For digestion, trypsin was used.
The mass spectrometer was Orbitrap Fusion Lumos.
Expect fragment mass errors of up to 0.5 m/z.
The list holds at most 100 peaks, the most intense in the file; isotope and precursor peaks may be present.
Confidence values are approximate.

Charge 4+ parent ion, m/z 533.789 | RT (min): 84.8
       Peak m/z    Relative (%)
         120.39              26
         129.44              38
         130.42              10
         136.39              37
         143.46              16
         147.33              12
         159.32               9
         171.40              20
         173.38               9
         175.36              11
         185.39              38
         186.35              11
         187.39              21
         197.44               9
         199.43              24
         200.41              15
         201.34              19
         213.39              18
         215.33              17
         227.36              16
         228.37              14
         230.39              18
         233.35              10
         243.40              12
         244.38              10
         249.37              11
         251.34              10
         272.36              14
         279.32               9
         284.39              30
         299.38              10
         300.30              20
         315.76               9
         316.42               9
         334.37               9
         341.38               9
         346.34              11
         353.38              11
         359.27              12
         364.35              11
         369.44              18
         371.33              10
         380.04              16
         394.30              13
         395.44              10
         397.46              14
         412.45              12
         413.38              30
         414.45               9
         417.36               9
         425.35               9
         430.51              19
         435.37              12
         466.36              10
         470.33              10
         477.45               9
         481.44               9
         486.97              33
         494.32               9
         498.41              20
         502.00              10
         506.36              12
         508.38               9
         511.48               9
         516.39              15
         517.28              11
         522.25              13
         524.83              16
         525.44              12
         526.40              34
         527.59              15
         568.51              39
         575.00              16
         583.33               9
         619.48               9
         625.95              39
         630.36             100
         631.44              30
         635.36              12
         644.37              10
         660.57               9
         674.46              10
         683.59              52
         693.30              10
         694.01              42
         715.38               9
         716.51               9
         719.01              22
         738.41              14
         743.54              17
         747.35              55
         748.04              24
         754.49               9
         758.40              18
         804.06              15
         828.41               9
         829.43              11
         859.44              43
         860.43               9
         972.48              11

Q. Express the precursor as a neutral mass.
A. 2131.127 Da = 4 × (m/z − 1.00728).

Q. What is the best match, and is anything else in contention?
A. {"ILGLEIGADDYITKPFNPR": "confident, 99%"}

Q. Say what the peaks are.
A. 136.39: immonium Y; 272.36: y2; 397.46: b4; 486.97: y8(2+); 508.38: b5-H2O; 526.40: b5; 527.59: b5 13C; 568.51: y9(2+); 625.95: y10(2+); 630.36: y5; 631.44: y5 13C; 683.59: y11(2+); 719.01: y12(2+); 747.35: y13(2+); 758.40: y6; 804.06: y14(2+); 859.44: y7; 860.43: y7 13C; 972.48: y8